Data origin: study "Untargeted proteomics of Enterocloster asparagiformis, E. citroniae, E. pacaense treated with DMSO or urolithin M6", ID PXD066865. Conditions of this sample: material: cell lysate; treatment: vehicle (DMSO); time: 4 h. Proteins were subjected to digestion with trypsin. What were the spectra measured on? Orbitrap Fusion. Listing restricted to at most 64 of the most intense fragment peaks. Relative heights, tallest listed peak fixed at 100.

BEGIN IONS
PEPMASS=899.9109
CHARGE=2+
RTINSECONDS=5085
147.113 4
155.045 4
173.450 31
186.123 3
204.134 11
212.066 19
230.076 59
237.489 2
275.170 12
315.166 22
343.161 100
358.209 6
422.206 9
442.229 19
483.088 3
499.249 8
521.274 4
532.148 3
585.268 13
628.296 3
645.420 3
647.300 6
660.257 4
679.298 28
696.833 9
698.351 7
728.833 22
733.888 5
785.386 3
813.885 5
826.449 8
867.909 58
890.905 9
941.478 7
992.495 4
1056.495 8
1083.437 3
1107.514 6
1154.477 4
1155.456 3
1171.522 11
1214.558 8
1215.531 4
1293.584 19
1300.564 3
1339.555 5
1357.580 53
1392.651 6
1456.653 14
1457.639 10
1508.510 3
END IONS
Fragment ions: b4 = 343.16, b3 = 230.08, prec-CH4SO++ = 867.91, y12 = 1357.58, y12++ = 679.30, y13++ = 728.83, a4 = 315.17, b5 = 442.23, y12-CH4SO = 1293.58, b3-H2O = 212.07, y13 = 1456.65, y5 = 585.27, y3 = 275.17, y2 = 204.13, y10 = 1171.52, y13-CH4SO++ = 696.83, y4 = 422.21, prec-H2O++ = 890.91, y7 = 826.45, b6 = 499.25, y9 = 1056.50, b12 = 1214.56, y8 = 941.48, y6 = 698.35, y12-CH4SO++ = 647.30, y13-CH4SO = 1392.65, y4-CH4SO = 358.21, y15++ = 813.89, b2-H2O = 155.05, y9-CH4SO = 992.50, y1 = 147.11, y2-H2O = 186.12, y11 = 1300.56, b7 = 628.30
Best match: (fo)-GSGLVGEDDDKLYM(ox)AGK, 85%; anything else, 15%
Chemical formula: C75H119N19O30S
Precursor error: -1.0 ppm
Explained intensity: 86%
Bonds covered: 15 of 16
Protein match: Cell wall-binding repeat protein (CLOSTASPAR_06705, C0DBP8)
Location: 386-402
Organism: [Clostridium] asparagiforme
Stretches of unproven order: G1-S2